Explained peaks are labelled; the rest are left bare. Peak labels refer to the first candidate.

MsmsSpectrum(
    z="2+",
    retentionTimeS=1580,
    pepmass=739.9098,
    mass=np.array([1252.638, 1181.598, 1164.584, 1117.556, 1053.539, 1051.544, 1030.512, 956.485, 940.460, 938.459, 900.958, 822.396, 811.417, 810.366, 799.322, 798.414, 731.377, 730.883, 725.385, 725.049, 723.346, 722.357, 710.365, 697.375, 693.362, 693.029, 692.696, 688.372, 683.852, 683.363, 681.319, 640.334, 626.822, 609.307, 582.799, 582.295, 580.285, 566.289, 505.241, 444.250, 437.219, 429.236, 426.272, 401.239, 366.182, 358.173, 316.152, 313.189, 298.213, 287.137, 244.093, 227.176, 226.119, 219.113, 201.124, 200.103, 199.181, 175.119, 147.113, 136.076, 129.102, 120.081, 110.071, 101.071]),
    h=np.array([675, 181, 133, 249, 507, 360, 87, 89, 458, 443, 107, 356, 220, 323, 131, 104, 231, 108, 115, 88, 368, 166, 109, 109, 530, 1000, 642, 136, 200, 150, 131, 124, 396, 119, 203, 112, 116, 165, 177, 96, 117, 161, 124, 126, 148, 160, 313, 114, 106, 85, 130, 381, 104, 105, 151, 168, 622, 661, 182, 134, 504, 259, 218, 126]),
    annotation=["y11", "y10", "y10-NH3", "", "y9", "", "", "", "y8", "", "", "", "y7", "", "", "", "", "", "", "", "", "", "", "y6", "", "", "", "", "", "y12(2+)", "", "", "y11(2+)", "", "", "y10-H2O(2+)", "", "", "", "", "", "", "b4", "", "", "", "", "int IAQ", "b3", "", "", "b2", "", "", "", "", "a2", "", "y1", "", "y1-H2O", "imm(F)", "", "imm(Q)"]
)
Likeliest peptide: LIAQLENGSMFKK - 99%
Chemical formula: C66H111N17O19S
Theoretical neutral mass: 1477.7963 Da
Precursor error: +5.9 ppm
Matched intensity: 35%
Precursor neutral mass: 1477.805 Da
Stretches of unproven order: G8-K12

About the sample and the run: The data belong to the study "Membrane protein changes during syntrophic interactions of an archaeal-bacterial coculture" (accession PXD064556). Species in the dataset: Nitratidesulfovibrio vulgaris str. Hildenborough and Methanococcus maripaludis S2. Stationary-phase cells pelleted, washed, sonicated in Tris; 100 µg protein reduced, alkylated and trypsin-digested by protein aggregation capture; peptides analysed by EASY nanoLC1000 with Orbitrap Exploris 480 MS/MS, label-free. The sample: treatment: monoculture; material: whole cells; medium: CCMA medium, anaerobic, 37 °C; time: stationary phase. Protease: trypsin. How were the spectra acquired? On Orbitrap Exploris 480, using HCD.